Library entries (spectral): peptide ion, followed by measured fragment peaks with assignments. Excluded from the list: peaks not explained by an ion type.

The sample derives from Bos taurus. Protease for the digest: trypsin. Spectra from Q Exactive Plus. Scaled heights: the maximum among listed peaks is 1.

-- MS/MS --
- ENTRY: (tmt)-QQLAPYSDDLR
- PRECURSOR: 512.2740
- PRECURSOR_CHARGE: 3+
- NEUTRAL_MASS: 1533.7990
> (101.071 0.04) <imm. Q>
> (136.075 0.13) <imm. Y>
> (158.092 0.08) <y1-NH3>
> (175.119 0.26) <y1>
> (230.170 0.36) <intact tag>
> (233.128 0.21) <PY-CO internal>
> (261.123 0.05) <PY internal>
> (271.176 0.06) <y2-NH3>
> (288.202 0.67) <y2>
> (318.092 0.07) <SDD internal>
> (330.234 0.08) <a1>
> (358.228 0.39) <b1>
> (403.229 0.10) <y3>
> (458.291 0.13) <a2>
> (486.286 1.00) <b2>
> (571.375 0.12) <a3>
> (578.207 0.04) <PYSDD internal>
> (599.370 0.34) <b3>
> (605.287 0.12) <y5>
> (670.407 0.14) <b4>
> (768.349 0.14) <y6>
> (865.403 0.38) <y7>
Match probability: 0.99

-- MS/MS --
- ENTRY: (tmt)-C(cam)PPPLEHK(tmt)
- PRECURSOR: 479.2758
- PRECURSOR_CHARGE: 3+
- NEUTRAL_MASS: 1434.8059
> (102.055 0.21) <imm. E>
> (110.071 0.37) <imm. H>
> (230.170 0.56) <intact tag>
> (257.170 0.21) <y2++>
> (312.686 0.05) <y3-H2O++>
> (362.204 0.09) <a1>
> (376.275 0.67) <y1>
> (390.200 1.00) <b1>
> (475.285 0.05) <y6++>
> (487.251 0.11) <b2>
> (513.334 0.26) <y2>
> (624.368 0.05) <y3-H2O>
> (642.375 0.13) <y3>
> (755.458 0.05) <y4>
> (794.440 0.04) <b5>
> (852.511 0.06) <y5>
Match probability: 0.99

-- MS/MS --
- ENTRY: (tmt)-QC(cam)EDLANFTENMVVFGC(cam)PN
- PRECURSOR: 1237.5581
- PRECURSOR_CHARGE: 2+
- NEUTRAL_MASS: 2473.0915
> (120.081 0.16) <imm. F>
> (133.043 0.13) <imm. C(cam)>
> (133.061 0.11) <y1>
> (213.087 0.10) <y2-NH3>
> (218.060 0.03) <GC(cam) internal>
> (219.149 0.04) <VF-CO internal>
> (230.113 1.00) <y2>
> (230.170 0.10) <intact tag>
> (247.143 0.06) <VF internal>
> (358.227 0.06) <b1>
> (365.127 0.11) <FGC(cam) internal>
> (372.134 0.04) <y3-H2O>
> (390.143 0.09) <y3>
> (518.258 0.04) <b2>
> (594.229 0.03) <y5>
> (647.298 0.06) <b3>
> (762.328 0.31) <b4>
> (875.414 0.17) <b5>
> (946.445 0.17) <b6>
> (1060.489 0.19) <b7>
> (1207.566 0.13) <b8>
> (1308.589 0.06) <b9>
> (1437.631 0.07) <b10>
> (1551.682 0.07) <b11>
> (1654.743 0.03) <a12>
> (1682.705 0.05) <b12>
> (1781.783 0.03) <b13>
Match probability: 0.99